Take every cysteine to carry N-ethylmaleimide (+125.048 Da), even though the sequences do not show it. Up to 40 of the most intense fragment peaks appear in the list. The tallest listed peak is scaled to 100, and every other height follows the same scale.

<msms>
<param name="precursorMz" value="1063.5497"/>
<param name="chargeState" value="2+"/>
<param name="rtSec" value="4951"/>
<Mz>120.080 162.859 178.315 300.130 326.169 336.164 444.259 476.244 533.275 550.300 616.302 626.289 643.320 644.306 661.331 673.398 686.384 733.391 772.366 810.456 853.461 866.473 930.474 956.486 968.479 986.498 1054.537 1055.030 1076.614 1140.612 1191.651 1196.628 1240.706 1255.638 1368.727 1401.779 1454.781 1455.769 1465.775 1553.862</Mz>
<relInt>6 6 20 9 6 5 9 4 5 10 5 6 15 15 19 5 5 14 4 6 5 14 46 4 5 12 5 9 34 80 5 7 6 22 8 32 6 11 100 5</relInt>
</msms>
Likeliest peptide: LTFNGQPLDPLPM[Oxidation]LERPTA
P(correct): 99%
Theoretical neutral mass: 2125.0878 Da | Explained intensity: 81% | Cleavages seen: 9 of 18 | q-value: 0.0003 | Precursor neutral mass: 2125.085 Da | Residues whose order the peaks leave open: L1-T2, F3-G5, P10-L11, P12-M13, L14-E15, R16-A19
Assigned peaks: 444.26 is y4; 686.38 is y6 +LE; 930.47 is y8 +PM[Oxidation]; 1140.61 is y10 +PL; 1255.64 is y11 +D; 1368.73 is y12 +L; 1465.78 is y13 +P; 733.39 is y13^2+; 956.49 is y17^2+; 533.28 is b5; 661.33 is b6 +Q; 986.50 is b9 +PLD; 1196.63 is b11 +PL; 866.47 is y8-CH4SO; 1076.61 is y10-CH4SO; 1401.78 is y13-CH4SO; 643.32 is b6-H2O; 644.31 is b6-NH3; 853.46 is b8-H2O; 968.48 is b9-H2O; 1055.03 is precursor-NH3^2+; 300.13 is NGQ internal; 326.17 is PLD internal; 120.08 is imm. F

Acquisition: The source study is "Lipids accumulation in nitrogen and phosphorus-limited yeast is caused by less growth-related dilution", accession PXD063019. Species listed for the study: Yarrowia lipolytica and Rhodotorula toruloides. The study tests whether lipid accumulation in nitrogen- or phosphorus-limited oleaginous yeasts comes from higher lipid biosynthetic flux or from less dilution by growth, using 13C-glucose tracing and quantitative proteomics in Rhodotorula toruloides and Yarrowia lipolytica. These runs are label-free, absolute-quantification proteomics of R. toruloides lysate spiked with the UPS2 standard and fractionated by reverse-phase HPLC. Experimental condition: strain: IFO0880; material: cells; method: label-free data-dependent acquisition, Orbitrap Fusion Lumos. Digestion enzyme: trypsin. These are HCD spectra.